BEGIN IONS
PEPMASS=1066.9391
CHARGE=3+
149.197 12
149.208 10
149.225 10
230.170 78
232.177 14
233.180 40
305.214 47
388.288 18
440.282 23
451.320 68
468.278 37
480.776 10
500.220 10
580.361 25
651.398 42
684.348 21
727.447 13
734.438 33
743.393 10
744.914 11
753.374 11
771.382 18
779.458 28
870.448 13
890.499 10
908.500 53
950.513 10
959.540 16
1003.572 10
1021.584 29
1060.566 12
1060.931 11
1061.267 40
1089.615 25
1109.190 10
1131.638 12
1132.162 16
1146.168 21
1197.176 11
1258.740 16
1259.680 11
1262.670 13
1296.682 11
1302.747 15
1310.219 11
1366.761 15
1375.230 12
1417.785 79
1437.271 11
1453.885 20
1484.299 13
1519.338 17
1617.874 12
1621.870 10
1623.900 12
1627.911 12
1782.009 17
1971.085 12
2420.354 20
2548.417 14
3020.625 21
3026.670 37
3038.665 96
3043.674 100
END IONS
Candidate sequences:
- [TMTpro]-YSESVK[TMTpro]DAQEK[TMTpro]LEQAEK[TMTpro] 0.99
PTMs: a TMTpro tag on the N-terminus, a TMTpro tag on K6, a TMTpro tag on K11 and a TMTpro tag on K17; Precursor mass error: +0.9 ppm; Backbone bonds with an ion: 14 of 16; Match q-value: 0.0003; Taxon: Mus musculus; Neutral mass: 3197.795 Da; Order not fixed by the main ion series: S2-E3, Q9-E10
Annotation: 1417.785 b7, 451.320 y1, 908.500 y5, 305.214 cleaved tag, 651.398 y3, 1061.267 precursor-NH3^3+, 468.278 b1, 734.438 int. SVK[TMTpro]D, 1021.584 y6, 779.458 y4, 580.361 y2, 1089.615 b11^2+, 440.282 a1, 1146.168 b12^2+, 684.348 b3, 2420.354 b13, 1453.885 y7, 771.382 b4, 1782.009 y10, 1302.747 b6, 2548.417 b14, 870.448 b5, 727.447 y7^2+, 1310.219 b15^2+, 1060.931 precursor-H2O^3+, 753.374 b4-H2O, 744.914 b8^2+, 1003.572 y6-H2O, 890.499 y5-H2O, 743.393 a4

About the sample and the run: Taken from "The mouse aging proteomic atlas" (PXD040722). The sample material stems from Mus musculus. The sample: strain: C57BL/6J; genotype: wild type; mixed in run: ages 6, 15, 24 and 30 months. Proteins were digested with trypsin. Spectrometer: Orbitrap Fusion Lumos.